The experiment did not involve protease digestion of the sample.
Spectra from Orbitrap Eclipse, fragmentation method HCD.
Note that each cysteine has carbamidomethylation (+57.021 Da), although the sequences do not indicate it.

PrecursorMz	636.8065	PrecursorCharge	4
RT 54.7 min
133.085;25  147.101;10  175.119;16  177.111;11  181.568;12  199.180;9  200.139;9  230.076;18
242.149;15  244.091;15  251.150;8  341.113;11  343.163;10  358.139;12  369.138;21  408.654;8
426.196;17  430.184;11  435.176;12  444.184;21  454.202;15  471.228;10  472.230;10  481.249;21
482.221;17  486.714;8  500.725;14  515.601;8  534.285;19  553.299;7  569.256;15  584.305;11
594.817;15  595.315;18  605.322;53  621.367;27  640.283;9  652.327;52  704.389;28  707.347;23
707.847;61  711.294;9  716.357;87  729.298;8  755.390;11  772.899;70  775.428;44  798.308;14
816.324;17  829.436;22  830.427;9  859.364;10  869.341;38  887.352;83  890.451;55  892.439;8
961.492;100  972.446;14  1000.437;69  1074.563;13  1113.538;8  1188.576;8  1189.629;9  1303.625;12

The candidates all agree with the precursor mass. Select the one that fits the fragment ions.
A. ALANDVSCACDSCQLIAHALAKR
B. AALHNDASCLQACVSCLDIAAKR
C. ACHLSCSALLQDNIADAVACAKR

(C)
Matched fragment ions of the b and y series: 2 for A, 1 for B and 27 for C.

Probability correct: 99%
Marked peaks: [(961.492, "y9"), (716.357, "y13(2+)"), (887.352, "b8"), (772.899, "y14(2+)"), (1000.437, "b9"), (707.847, "y13-NH3(2+)"), (890.451, "y8"), (605.322, "y5"), (652.327, "y12(2+)"), (775.428, "y7"), (869.341, "b8-H2O"), (704.389, "y6"), (707.347, "y13-H2O(2+)"), (829.436, "y15(2+)"), (369.138, "b3"), (444.184, "b8(2+)"), (481.249, "y9(2+)"), (534.285, "y4"), (595.315, "y11(2+) isotope"), (230.076, "DN internal"), (816.324, "b7"), (482.221, "b4"), (175.119, "y1"), (569.256, "b5"), (244.091, "QD internal"), (242.149, "LQ internal"), (594.817, "y11(2+)"), (798.308, "b7-H2O"), (500.725, "b9(2+)"), (972.446, "a9"), (1074.563, "y10"), (358.139, "QDN internal"), (435.176, "b8-H2O(2+)"), (1303.625, "y12"), (343.163, "DNI internal"), (859.364, "a8"), (200.139, "AK internal"), (251.150, "HL internal"), (1113.538, "b10"), (515.601, "y14(3+)"), (408.654, "b7(2+)"), (553.299, "y15(3+)")]